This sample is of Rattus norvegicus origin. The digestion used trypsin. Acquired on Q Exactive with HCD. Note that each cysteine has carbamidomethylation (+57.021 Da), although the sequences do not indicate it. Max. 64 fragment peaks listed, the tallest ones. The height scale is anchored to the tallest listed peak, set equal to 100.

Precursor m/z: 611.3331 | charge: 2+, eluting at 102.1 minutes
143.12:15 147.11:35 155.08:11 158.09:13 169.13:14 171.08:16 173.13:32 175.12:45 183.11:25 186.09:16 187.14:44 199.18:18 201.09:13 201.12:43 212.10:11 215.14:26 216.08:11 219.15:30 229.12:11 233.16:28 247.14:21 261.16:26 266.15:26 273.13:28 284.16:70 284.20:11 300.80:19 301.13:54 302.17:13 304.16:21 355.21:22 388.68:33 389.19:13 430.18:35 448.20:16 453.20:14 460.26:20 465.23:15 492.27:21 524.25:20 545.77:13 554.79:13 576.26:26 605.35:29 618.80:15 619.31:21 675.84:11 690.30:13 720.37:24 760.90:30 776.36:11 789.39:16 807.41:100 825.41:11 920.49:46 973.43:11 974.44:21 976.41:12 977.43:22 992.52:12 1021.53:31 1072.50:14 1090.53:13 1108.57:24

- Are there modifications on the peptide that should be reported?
  The answer is no.

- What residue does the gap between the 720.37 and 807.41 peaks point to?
  Between the peaks lies a gap of 87.04, matching serine (S), for which the residue mass is 87.03.

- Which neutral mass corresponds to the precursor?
  1220.652 Da, calculated as (m/z − 1.00728) × 2.

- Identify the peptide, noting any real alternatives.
  LSTLSDLHAHK - almost certain

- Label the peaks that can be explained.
  - y7, 807.41
- b3-H2O, 284.16
- y8, 920.49
- b2, 201.12
- y1, 147.11
- a2, 173.13
- y9, 1021.53
- y5, 605.35
- b2-H2O, 183.11
- y10, 1108.57
- y6, 720.37
- y3, 355.21
- y4, 492.27
- y7-H2O, 789.39
- b3, 302.17
- y10(2+), 554.79

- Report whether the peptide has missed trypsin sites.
  No, none.

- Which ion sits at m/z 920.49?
  m/z 920.49 represents y8, namely the last 8 residues (LSDLHAHK), charge 1+.

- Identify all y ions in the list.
  y1, y3, y4, y5, y6, y7, y8, y9 and y10.